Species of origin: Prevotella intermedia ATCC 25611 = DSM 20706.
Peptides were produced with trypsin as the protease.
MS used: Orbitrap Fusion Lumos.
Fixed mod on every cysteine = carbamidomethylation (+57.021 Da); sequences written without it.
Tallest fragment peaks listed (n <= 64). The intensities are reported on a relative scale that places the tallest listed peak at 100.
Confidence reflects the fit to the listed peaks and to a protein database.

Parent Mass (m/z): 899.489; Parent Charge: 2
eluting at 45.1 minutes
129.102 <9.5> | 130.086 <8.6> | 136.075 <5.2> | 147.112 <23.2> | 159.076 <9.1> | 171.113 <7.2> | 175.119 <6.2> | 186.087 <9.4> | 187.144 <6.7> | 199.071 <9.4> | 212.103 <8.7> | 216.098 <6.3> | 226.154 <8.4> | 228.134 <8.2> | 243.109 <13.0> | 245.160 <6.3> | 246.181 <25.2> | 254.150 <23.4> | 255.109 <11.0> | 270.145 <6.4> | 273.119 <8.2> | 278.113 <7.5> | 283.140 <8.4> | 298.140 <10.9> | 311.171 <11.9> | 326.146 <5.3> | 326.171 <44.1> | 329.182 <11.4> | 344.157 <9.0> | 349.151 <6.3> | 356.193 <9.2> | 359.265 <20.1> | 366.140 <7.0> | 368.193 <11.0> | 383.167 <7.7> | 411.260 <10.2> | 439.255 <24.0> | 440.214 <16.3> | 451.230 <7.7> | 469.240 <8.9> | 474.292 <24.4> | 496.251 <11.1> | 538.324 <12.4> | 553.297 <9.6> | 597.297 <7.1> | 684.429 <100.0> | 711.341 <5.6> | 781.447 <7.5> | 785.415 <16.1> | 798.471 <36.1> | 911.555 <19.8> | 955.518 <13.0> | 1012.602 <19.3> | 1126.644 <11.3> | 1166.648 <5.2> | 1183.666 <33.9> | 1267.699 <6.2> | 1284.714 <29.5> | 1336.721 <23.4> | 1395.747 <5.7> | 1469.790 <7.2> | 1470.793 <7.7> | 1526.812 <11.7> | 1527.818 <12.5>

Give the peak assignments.
y6 (684.429), PLD internal (326.171), y7 (798.471), y11 (1183.666), y12 (1284.714), y2 (246.181), y4 (474.292), PLDI internal (439.255), b3-H2O (254.150), y1 (147.112), y3 (359.265), y8 (911.555), y9 (1012.602), NPLD internal (440.214), GGQ internal (243.109), y15 isotope (1527.818), PLDIV internal (538.324), b4-H2O (311.171), y15 (1526.812), b4 (329.182), y10 (1126.644), b6-H2O (496.251), b5-H2O (368.193), TGN-H2O internal (255.109), y1-H2O (129.102), GQ internal (186.087), IGGQ internal (356.193), b2 (159.076), GGQT internal (344.157), NP internal (212.103), y1-NH3 (130.086), LN internal (228.134), TGN internal (273.119), y14 isotope (1470.793), y7-NH3 (781.447), y14 (1469.790), IG internal (171.113), b7-H2O (597.297), NT internal (216.098), y12-NH3 (1267.699), y13-NH3 (1395.747), y11-NH3 (1166.648)

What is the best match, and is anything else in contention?
1) GTIGGQTGNTLNPLDIVK (confidence 99%)

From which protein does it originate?
Phosphoglucosamine mutase (glmM, A0A2D3LMN5), residues 12 to 29 (not unique: other genes encoding it, 2).

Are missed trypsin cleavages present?
No site was missed.